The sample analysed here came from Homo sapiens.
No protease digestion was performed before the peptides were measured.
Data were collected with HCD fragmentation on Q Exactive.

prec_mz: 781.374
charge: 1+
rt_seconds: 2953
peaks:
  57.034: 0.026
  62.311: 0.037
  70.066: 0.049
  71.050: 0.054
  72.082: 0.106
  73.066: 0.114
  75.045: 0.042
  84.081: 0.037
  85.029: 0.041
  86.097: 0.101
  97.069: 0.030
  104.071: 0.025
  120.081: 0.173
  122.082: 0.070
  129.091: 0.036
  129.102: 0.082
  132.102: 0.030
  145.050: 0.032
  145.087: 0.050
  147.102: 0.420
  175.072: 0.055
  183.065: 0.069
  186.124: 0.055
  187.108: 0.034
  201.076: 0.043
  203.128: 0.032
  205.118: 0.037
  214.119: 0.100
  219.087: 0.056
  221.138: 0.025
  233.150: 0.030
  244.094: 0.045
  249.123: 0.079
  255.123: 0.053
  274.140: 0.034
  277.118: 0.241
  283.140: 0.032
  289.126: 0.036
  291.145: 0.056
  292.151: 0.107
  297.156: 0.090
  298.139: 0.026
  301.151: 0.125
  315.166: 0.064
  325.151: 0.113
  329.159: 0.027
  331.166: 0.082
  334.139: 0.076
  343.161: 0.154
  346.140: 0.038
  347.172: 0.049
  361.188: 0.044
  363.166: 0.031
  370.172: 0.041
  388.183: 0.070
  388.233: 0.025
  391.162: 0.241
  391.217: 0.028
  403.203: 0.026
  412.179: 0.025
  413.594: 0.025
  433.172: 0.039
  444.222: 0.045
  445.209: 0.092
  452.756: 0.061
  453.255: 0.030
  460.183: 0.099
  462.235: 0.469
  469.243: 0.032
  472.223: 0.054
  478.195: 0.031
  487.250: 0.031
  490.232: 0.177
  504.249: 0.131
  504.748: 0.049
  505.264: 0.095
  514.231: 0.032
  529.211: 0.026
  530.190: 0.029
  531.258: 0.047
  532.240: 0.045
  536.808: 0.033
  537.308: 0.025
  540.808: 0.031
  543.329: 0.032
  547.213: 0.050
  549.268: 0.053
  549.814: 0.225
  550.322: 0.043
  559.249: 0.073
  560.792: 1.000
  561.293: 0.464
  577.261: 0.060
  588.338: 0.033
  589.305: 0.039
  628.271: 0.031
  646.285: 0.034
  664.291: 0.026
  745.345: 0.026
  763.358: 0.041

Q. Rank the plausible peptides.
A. FEGGVSSV
P(correct): 0.99
Other candidates: none close

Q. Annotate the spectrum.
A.
- 72.08: imm. V
- 120.08: imm. F
- 187.11: y2-18
- 205.12: y2
- 214.12: internal GGV
- 244.09: internal EGG
- 249.12: a2
- 274.14: y3-18
- 277.12: b2
- 292.15: y3
- 301.15: internal GGVS
- 334.14: b3
- 343.16: internal EGGV
- 363.17: a4
- 391.16: b4
- 391.22: y4
- 462.24: a5
- 472.22: b5-18
- 487.25: y6-18
- 490.23: b5
- 505.26: y6
- 549.27: a6
- 559.25: b6-18
- 577.26: b6
- 646.29: b7-18
- 664.29: b7
- 763.36: p-18

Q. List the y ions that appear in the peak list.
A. y2, y3, y4 and y6.